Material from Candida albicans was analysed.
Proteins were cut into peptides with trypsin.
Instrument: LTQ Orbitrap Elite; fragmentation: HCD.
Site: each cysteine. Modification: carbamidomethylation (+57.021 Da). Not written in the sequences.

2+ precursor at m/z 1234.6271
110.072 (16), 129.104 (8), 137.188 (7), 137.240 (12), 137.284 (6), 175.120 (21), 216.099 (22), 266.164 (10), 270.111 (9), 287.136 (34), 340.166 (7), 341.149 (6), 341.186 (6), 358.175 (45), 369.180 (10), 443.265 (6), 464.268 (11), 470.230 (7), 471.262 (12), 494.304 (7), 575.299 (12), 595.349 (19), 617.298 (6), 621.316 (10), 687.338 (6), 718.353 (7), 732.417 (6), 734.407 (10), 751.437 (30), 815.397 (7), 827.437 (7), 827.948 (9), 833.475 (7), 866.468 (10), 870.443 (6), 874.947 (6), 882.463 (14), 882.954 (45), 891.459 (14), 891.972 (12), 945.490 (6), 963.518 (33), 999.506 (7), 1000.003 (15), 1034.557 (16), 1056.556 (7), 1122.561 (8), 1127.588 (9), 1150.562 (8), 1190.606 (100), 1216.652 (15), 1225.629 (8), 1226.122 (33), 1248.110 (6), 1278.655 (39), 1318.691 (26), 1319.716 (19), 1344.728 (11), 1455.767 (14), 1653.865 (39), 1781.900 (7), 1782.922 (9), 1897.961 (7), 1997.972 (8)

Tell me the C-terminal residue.
R, arginine.

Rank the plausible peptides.
SQAAITDQPTHKPEMVLNNFAR
Certainty: near certain, 99%

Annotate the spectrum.
110.072 → immonium H
175.120 → y1
216.099 → b2
266.164 → internal HK
270.111 → b3-NH3
287.136 → b3
340.166 → b4-H2O
341.149 → b4-NH3
358.175 → b4
443.265 → a5
464.268 → internal PTHK
471.262 → b5
621.316 → y5
687.338 → b7
734.407 → y6
815.397 → b8
827.437 → y14^2+
833.475 → y7
882.463 → y15-H2O^2+
882.954 → y15-NH3^2+
891.459 → y15^2+
999.506 → y17^2+
1000.003 → y17^2+ isotope
1122.561 → a11
1150.562 → b11
1190.606 → y10
1225.629 → prec-H2O^2+
1226.122 → prec-NH3^2+
1278.655 → b12
1318.691 → y11
1455.767 → y12
1653.865 → y14
1781.900 → y15
1997.972 → y17

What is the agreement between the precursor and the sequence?
Theoretical m/z 1234.6212; mass error +4.8 ppm.

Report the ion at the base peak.
m/z 1190.606 is identified as y10, representing the last 10 residues (PEMVLNNFAR), charge 1+.

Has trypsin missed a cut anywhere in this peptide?
There are none.

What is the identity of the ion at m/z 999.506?
At m/z 999.506: y17^2+, corresponding to the last 17 residues (TDQPTHKPEMVLNNFAR), charge 2+.